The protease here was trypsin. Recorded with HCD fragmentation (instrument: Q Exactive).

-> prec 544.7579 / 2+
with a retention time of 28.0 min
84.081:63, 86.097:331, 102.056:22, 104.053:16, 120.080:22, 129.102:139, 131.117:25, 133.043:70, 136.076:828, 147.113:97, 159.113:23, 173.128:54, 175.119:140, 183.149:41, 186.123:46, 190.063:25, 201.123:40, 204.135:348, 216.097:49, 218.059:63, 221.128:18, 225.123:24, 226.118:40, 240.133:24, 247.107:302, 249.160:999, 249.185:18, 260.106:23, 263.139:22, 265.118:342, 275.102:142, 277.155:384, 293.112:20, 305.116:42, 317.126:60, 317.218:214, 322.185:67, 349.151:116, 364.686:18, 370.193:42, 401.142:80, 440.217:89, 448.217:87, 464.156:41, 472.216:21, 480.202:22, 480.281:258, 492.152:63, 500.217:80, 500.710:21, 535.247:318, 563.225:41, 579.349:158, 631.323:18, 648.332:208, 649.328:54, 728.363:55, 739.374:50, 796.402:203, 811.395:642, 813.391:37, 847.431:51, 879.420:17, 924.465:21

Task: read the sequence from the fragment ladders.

The precursor sits at m/z 544.7579 with charge 2+, so the neutral mass is 1087.501 Da.

In the y series, reading runs from the C-terminus and begins at water plus a proton (19.018):
y1 147.113: +128.095 = K
y2 204.135: +57.022 = G
y3 317.218: +113.083 = L/I
y4 480.281: +163.063 = Y
y5 579.349: +99.068 = V
y6 739.374: +160.025 = C(+57.02)
y7 796.402: +57.028 = G
Last y -> MH+ (whole peptide): 292.11 = a mass that would fit E + Y

Sequence with mass gaps: [292.11 Da]GC[+57.0215]VYLGK. Each L may be isoleucine.

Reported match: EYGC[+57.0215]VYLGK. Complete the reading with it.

292.11 Da is EY, whose residues add up to 292.106.
Calculated mass 1087.501 Da; observed 1087.501 Da.

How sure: firm, 99%
Fragment matches: immonium K-NH3 (84.081) | immonium L/I (86.097) | a1 (102.056) | y1-H2O (129.102) | immonium C(cam) (133.043) | immonium Y (136.076) | y1 (147.113) | y2-H2O (186.123) | y2 (204.135) | a2 (265.118) | b2-H2O (275.102) | b2 (293.112) | internal-GC[+57.0215]V (317.126) | y3 (317.218) | y6 2+ (370.193) | y4 (480.281) | b4-H2O (492.152) | y5 (579.349) | y6 (739.374) | y7 (796.402)